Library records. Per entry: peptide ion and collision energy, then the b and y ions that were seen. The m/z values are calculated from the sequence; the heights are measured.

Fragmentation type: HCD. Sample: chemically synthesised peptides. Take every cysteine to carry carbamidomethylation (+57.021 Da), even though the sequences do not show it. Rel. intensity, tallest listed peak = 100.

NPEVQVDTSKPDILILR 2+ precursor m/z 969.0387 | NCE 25
(175.119, 16) y1 | (212.103, 41) b2 |
(288.203, 11) y2 | (341.146, 46) b3 |
(401.287, 11) y3 | (440.214, 66) b4 |
(514.371, 13) y4 | (568.273, 50) b5 |
(627.455, 40) y5 | (635.872, 3) y11^2 |
(667.341, 51) b6 | (685.406, 6) y12^2 |
(742.482, 3) y6 | (749.435, 31) y13^2 |
(782.368, 28) b7 | (798.970, 57) y14^2 |
(825.441, 3) b15^2 | (839.535, 100) y7 |
(863.491, 57) y15^2 | (883.416, 13) b8 |
(912.017, 78) y16^2 | (967.630, 28) y8 |
(1054.662, 26) y9 | (1098.543, 23) b10 |
(1155.710, 39) y10 | (1270.737, 76) y11 |
(1310.622, 17) b12 | (1369.805, 41) y12 |
(1423.706, 4) b13 | (1497.864, 54) y13 |
(1536.790, 3) b14 | (1596.932, 17) y14 |
(1649.875, 3) b15 | (1725.974, 2) y15 |
(1762.958, 4) b16

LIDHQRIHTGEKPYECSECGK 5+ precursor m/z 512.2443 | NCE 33
(147.113, 56) y1 | (204.134, 43) y2 |
(227.175, 24) b2 | (240.134, 14) b4^2 |
(364.165, 100) y3 | (370.639, 8) y6^2 |
(382.214, 10) b6^2 | (493.208, 27) y4 |
(507.286, 10) b8^2 | (561.236, 7) y14^3 |
(565.218, 28) y9^2 | (580.240, 71) y5 |
(606.648, 17) b15^3 | (629.266, 8) y10^2 |
(650.841, 15) b11^2 | (650.965, 10) y16^3 |
(693.651, 27) y17^3 | (714.889, 13) b12^2 |
(722.298, 17) y12^2 | (739.337, 18) y18^3 |
(740.270, 50) y6 | (772.821, 21) y13^2 |
(777.680, 12) y19^3 | (869.313, 25) y7 |
(1129.429, 22) y9

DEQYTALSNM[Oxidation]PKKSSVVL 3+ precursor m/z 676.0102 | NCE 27
(132.102, 10) y1 | (231.170, 11) y2 |
(245.077, 52) b2 | (373.135, 55) b3 |
(536.199, 7) b4 | (559.816, 6) y10^2 |
(603.332, 31) y11^2 | (659.874, 41) y12^2 |
(695.392, 51) y13^2 | (745.916, 100) y14^2 |
(827.448, 71) y15^2 | (857.545, 7) y8 |
(891.477, 21) y16^2

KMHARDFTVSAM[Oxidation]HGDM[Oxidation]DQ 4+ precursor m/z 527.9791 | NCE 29
(147.076, 92) y1 | (199.104, 2) b3^2 |
(262.103, 8) y2 | (329.832, 3) b8^3 |
(370.187, 6) b6^2 | (391.866, 2) b10^3 |
(397.202, 2) b3 | (443.721, 5) b7^2 |
(494.245, 27) b8^2 | (510.243, 8) b13^3 |
(529.250, 5) b14^3 | (543.779, 22) b9^2 |
(567.593, 82) b15^3 | (587.295, 9) b10^2 |
(616.604, 53) b16^3 | (617.258, 26) y16^3 |
(622.814, 6) b11^2 | (654.947, 100) b17^3 |
(696.332, 5) b12^2 | (739.367, 3) b6 |
(764.861, 3) b13^2 | (821.335, 3) y14^2

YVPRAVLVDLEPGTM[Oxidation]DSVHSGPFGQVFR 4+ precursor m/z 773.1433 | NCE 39
(175.119, 45) y1 | (263.139, 18) b2 |
(322.187, 12) y2 | (360.192, 3) b3 |
(421.256, 8) y3 | (425.732, 3) y7^2 |
(516.293, 5) b4 | (549.314, 5) y4 |
(566.288, 17) y10^2 | (587.330, 5) b5 |
(606.336, 16) y5 | (612.290, 7) y17^3 |
(659.339, 4) y12^2 | (686.398, 15) b6 |
(753.404, 9) y6 | (764.364, 2) y21^3 |
(790.370, 2) y14^2 | (799.482, 24) b7 |
(829.435, 3) b15^2 | (850.457, 21) y7 |
(869.404, 4) y16^2 | (898.551, 9) b8 |
(907.478, 44) y8 | (917.931, 12) y17^2 |
(994.510, 59) y9 | (1013.578, 100) b9 |
(1126.662, 8) b10 | (1131.569, 38) y10 |
(1230.638, 7) y11 | (1255.704, 13) b11 |
(1317.670, 10) y12 | (1432.697, 5) y13

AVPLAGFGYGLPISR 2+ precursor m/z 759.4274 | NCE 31
(171.113, 9) b2 | (175.119, 7) y1 |
(262.151, 8) y2 | (268.166, 19) b3 |
(375.235, 2) y3 | (381.250, 18) b4 |
(403.232, 1) y7^2 | (452.287, 14) b5 |
(472.288, 60) y4 | (505.277, 1) y9^2 |
(509.308, 3) b6 | (533.788, 1) y10^2 |
(569.306, 2) y11^2 | (585.372, 9) y5 |
(625.848, 2) y12^2 | (642.393, 48) y6 |
(656.377, 3) b7 | (674.375, 97) y13^2 |
(713.398, 2) b8 | (723.909, 1) y14^2 |
(805.457, 24) y7 | (862.478, 84) y8 |
(876.461, 6) b9 | (933.483, 1) b10 |
(1009.547, 29) y9 | (1046.567, 1) b11 |
(1066.568, 90) y10 | (1137.605, 100) y11 |
(1143.620, 1) b12 | (1250.689, 19) y12 |
(1347.742, 21) y13

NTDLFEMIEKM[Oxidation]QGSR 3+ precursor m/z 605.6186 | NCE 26
(175.119, 3) y1 | (216.098, 29) b2 |
(262.151, 1) y2 | (319.172, 3) y3 |
(331.125, 8) b3 | (361.684, 3) y6^2 |
(426.206, 5) y7^2 | (444.209, 2) b4 |
(447.231, 1) y4 | (482.748, 5) y8^2 |
(548.268, 15) y9^2 | (594.266, 8) y5 |
(612.789, 28) y10^2 | (686.323, 56) y11^2 |
(722.361, 4) y6 | (800.379, 100) y13^2 |
(850.903, 15) y14^2 | (851.404, 18) y7 |
(964.488, 3) y8 | (1224.571, 1) y10

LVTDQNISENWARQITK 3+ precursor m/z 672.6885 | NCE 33
(147.113, 15) y1 | (213.160, 43) b2 |
(248.160, 27) y2 | (314.207, 3) b3 |
(361.245, 5) y3 | (429.234, 1) b4 |
(489.303, 4) y4 | (508.785, 4) y8^2 |
(557.293, 1) b5 | (616.823, 25) y10^2 |
(645.404, 9) y5 | (716.441, 10) y6 |
(730.386, 21) y12^2 | (794.416, 25) y13^2 |
(828.410, 1) b14^2 | (851.929, 23) y14^2 |
(884.952, 3) b15^2 | (902.453, 100) y15^2 |
(951.987, 8) y16^2 | (1016.564, 13) y8 |
(1145.606, 8) y9 | (1232.638, 35) y10 |
(1345.722, 7) y11 | (1459.765, 3) y12

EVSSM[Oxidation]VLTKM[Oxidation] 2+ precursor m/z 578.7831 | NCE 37
(166.053, 65) y1 | (229.118, 24) b2 |
(294.148, 100) y2 | (377.696, 6) y6^2 |
(395.196, 93) y3 | (508.280, 66) y4 |
(550.218, 5) b5 | (607.348, 46) y5 |
(649.286, 2) b6 | (754.384, 13) y6 |
(841.416, 9) y7 | (928.448, 23) y8

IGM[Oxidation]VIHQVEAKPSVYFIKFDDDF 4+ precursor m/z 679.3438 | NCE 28
(166.086, 100) y1 | (171.113, 36) b2 |
(281.113, 22) y2 | (318.148, 22) b3 |
(334.183, 5) b6^2 | (398.213, 11) b7^2 |
(417.217, 18) b4 | (512.268, 5) b9^2 |
(523.745, 5) y8^2 | (530.301, 11) b5 |
(547.787, 5) b10^2 | (611.834, 5) b11^2 |
(658.235, 13) y5 | (660.361, 7) b12^2 |
(667.360, 20) b6 | (729.025, 17) y18^3 |
(746.853, 29) y12^2 | (753.411, 18) b14^2 |
(766.720, 5) y19^3 | (786.330, 45) y6 |
(795.418, 12) b7 | (799.742, 10) y20^3 |
(810.901, 9) y13^2 | (834.943, 17) b15^2 |
(846.419, 36) y14^2 | (848.754, 17) y21^3 |
(850.430, 40) b22^3 | (867.761, 93) y22^3 |
(894.487, 23) b8 | (899.415, 38) y7 |
(908.477, 15) b16^2 | (910.941, 10) y15^2 |
(960.475, 15) y16^2 | (965.019, 7) b17^2 |
(1023.529, 10) b9 | (1024.504, 12) y17^2 |
(1046.483, 35) y8 | (1093.034, 8) y18^2 |
(1094.566, 24) b10 | (1209.546, 21) y9 |
(1222.661, 5) b11 | (1395.647, 6) y11 |
(1492.699, 13) y12

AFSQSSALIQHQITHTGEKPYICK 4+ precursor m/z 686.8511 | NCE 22
(147.113, 1) y1 | (219.113, 39) b2 |
(306.145, 8) b3 | (307.143, 2) y2 |
(434.203, 3) b4 | (521.235, 2) b5 |
(548.279, 1) y9^2 | (571.291, 1) y14^3 |
(613.977, 1) y15^3 | (616.808, 1) y10^2 |
(646.322, 3) b18^3 | (651.672, 4) y16^3 |
(667.332, 1) y11^2 | (680.344, 3) y5 |
(689.367, 4) y17^3 | (713.046, 6) y18^3 |
(723.874, 1) y12^2 | (742.056, 16) y19^3 |
(771.067, 36) y20^3 | (787.903, 1) y13^2 |
(813.420, 1) b22^3 | (813.753, 13) y21^3 |
(842.764, 100) y22^3 | (856.433, 1) y14^2 |
(891.787, 1) y23^3 | (920.462, 1) y15^2 |
(977.004, 1) y16^2 | (1033.531, 1) b10 |
(1033.546, 1) y17^2 | (1112.581, 1) y19^2 |
(1156.097, 1) y20^2